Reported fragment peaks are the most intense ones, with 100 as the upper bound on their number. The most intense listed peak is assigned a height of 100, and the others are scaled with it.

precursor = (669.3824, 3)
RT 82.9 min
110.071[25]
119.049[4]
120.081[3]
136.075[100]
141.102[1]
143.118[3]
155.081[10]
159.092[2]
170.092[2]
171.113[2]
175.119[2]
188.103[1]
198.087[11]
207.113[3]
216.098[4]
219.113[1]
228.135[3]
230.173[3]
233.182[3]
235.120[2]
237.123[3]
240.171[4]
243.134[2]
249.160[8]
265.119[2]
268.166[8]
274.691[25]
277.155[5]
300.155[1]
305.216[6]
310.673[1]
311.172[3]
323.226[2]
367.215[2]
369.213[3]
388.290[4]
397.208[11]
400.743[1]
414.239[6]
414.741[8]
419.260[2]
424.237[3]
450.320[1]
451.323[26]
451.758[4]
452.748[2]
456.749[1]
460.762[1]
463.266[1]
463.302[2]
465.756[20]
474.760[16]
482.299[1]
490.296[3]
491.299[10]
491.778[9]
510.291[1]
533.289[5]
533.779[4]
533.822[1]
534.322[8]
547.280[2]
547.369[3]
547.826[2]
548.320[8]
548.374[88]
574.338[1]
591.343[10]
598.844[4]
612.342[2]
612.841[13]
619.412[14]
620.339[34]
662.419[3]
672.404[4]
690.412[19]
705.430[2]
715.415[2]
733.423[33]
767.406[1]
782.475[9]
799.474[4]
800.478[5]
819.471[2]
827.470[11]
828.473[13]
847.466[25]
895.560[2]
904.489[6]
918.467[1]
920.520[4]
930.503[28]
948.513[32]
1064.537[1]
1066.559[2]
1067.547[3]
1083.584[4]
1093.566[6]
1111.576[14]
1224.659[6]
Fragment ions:
136.08  Imm-Y
159.09  Imm-W
188.10  NT-CO internal
198.09  NT-H2O internal
216.10  NT internal
228.14  LN internal
237.12  TY-CO internal
243.13  EL internal
249.16  YL-CO internal
265.12  TY internal
274.69  y(2)^2+
277.16  YL internal
305.22  intact tag
451.32  y(1)
463.30  a(1)
491.30  b(1)
548.37  y(2)
619.41  y(3)
620.34  b(2)
705.43  a(3)
715.42  b(3)-H2O
733.42  b(3)
782.48  y(4)
819.47  a(4)
847.47  b(4)
895.56  y(5)
920.52  a(5)
930.50  b(5)-H2O
948.51  b(5)
1083.58  a(6)
1093.57  b(6)-H2O
1111.58  b(6)
1224.66  b(7)
Possible sequences:
  [+304.2071]-WELNTYLYAPK[+304.2071] [0.99]
Mods: a TMTpro tag on the N-terminus and a TMTpro tag on K11 | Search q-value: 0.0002 | Protein match: Protein O-GlcNAcase (OGA, O60502) | Protein's organism: Homo sapiens

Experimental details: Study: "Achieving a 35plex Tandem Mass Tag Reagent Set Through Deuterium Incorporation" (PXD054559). The sample was taken from Homo sapiens. Experimental condition: material: cells. Cleaved with trypsin. Ions fragmented via HCD.